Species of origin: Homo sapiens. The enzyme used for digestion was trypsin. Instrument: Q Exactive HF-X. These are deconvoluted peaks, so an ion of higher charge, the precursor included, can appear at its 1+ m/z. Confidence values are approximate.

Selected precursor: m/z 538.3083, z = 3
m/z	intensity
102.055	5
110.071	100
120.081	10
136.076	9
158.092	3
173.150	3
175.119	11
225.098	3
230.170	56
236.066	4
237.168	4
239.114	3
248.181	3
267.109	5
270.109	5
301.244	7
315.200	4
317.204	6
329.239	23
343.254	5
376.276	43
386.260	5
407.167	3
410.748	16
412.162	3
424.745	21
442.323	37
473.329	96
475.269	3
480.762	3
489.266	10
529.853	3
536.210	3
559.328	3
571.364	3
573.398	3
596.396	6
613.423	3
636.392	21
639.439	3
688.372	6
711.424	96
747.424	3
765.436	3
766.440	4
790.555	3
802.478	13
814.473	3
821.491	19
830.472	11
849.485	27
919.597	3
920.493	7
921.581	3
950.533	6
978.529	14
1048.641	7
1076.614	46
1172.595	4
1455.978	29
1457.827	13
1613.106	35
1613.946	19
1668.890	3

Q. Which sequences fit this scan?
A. (+229.16)-VLPGDHEYPK(+229.16)
Chance of being right: 99%

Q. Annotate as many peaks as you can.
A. 102.06 = immonium E | 110.07 = immonium H | 136.08 = immonium Y | 230.17 = tag ion | 237.17 = y2++ | 239.11 = int. HE-CO | 267.11 = int. HE | 270.11 = int. PGD | 301.24 = a1 | 329.24 = b1 | 376.28 = y1 | 407.17 = int. PGDH | 424.75 = b6++ | 442.32 = b2 | 473.33 = y2 | 489.27 = b7++ | 536.21 = int. PGDHE | 596.40 = b4 | 636.39 = y3 | 711.42 = b5 | 747.42 = y4-H2O | 765.44 = y4 | 830.47 = b6-H2O

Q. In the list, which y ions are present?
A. y1, y2, y3 and y4.

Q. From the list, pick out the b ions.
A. b1, b2, b4, b5, b6 and b7.